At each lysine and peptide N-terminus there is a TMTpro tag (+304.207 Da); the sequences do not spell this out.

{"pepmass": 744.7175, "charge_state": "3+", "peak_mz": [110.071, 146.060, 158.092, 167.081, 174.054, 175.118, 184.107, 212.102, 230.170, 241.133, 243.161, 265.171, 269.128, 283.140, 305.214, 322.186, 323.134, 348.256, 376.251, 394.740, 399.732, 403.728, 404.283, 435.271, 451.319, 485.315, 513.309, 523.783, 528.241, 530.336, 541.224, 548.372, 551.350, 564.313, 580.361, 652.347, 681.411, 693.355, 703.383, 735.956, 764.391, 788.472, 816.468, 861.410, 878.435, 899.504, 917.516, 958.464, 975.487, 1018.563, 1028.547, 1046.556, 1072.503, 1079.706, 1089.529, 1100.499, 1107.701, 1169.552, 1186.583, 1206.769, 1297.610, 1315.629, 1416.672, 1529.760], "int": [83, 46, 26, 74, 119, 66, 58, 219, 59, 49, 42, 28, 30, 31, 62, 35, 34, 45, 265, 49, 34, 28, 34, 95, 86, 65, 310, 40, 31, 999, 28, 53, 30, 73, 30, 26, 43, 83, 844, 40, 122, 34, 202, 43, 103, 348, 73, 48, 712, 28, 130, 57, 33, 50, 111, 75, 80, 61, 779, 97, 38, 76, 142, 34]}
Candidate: AHW[Trp->Kynurenin]LTEPNPNAEELFR (prob. 0.90)
Modified residues: oxidation to kynurenine on W3 | Molecular formula: C94[13C]7H151N25[15N]2O30 | Monoisotopic mass: 2231.1296 Da | Precursor mass error: +0.5 ppm | Protein: Ryanodine receptor 1 (Ryr1, E9PZQ0) | Position in protein: 3422-3437 | Species: Mus musculus | Observed mass: 2231.131 Da | Residues the ladder does not order: none
Annotated peaks: 110.071 -> immonium H, 158.092 -> y1-NH3, 175.118 -> y1, 184.107 -> PN-CO internal, 212.102 -> PN internal, 283.140 -> PNA internal, 305.214 -> cleaved tag, 322.186 -> y2, 348.256 -> a1, 376.251 -> b1, 399.732 -> b4-H2O++, 435.271 -> y3, 485.315 -> a2, 513.309 -> b2, 523.783 -> b6++, 541.224 -> PNAEE internal, 564.313 -> y4, 693.355 -> y5, 703.383 -> b3, 764.391 -> y6, 788.472 -> a4, 816.468 -> b4, 861.410 -> y7-NH3, 878.435 -> y7, 899.504 -> b5-H2O, 917.516 -> b5, 958.464 -> y8-NH3, 975.487 -> y8, 1018.563 -> a6, 1028.547 -> b6-H2O, 1046.556 -> b6, 1072.503 -> y9-NH3, 1089.529 -> y9, 1169.552 -> y10-NH3, 1186.583 -> y10, 1297.610 -> y11-H2O, 1315.629 -> y11, 1416.672 -> y12, 1529.760 -> y13

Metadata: The sample originates from Mus musculus. Sample conditions: strain: C57BL/6J; genotype: wild type; mixed in run: ages 6, 15, 24 and 30 months. enzyme=trypsin. The measurements were made on Orbitrap Fusion Lumos.